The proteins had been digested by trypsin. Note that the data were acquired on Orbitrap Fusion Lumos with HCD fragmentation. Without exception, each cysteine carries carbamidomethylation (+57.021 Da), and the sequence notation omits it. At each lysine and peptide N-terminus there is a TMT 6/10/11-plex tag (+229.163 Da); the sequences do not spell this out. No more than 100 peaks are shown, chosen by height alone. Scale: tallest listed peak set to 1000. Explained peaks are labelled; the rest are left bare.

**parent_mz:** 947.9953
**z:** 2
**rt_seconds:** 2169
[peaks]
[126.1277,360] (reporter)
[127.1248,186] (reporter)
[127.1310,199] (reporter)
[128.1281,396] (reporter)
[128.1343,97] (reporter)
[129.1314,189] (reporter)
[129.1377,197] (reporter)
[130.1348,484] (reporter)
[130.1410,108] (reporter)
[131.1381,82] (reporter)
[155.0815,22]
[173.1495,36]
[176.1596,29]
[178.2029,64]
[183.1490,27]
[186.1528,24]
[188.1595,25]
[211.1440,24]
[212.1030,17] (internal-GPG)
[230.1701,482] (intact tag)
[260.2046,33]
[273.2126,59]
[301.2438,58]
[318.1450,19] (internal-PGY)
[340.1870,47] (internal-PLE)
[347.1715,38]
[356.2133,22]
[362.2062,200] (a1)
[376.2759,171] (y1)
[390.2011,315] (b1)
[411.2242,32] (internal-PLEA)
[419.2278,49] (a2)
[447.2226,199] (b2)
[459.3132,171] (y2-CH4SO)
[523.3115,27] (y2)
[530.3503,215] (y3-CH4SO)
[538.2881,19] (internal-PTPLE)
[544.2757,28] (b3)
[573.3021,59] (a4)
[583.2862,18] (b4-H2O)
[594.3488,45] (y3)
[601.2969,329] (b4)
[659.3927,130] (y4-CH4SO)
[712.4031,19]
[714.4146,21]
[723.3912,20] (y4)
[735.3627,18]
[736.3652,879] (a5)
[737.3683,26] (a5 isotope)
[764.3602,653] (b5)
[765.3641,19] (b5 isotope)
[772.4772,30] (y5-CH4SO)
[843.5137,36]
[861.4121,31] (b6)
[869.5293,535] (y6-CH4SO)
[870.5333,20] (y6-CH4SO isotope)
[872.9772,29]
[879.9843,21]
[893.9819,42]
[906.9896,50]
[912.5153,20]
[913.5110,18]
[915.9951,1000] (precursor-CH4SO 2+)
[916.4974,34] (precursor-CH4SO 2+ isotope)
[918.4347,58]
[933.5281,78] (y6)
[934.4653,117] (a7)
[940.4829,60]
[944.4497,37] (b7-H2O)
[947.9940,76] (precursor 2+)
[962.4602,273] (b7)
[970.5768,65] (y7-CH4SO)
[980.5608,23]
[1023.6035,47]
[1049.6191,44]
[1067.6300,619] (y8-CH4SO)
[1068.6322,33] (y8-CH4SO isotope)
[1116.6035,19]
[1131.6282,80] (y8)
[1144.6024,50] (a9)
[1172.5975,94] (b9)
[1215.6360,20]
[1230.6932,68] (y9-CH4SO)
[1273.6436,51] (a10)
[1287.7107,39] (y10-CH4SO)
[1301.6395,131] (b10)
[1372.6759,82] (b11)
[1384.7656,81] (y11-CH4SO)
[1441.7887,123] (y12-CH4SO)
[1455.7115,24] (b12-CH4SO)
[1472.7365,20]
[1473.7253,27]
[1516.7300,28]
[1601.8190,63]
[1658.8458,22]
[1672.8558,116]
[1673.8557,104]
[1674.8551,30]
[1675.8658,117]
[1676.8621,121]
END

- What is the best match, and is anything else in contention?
  CGPGYPTPLEAM[Oxidation]K
ID confidence: very strong, 99%

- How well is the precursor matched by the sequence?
  +1.4 ppm, based on a calculated m/z of 947.9940.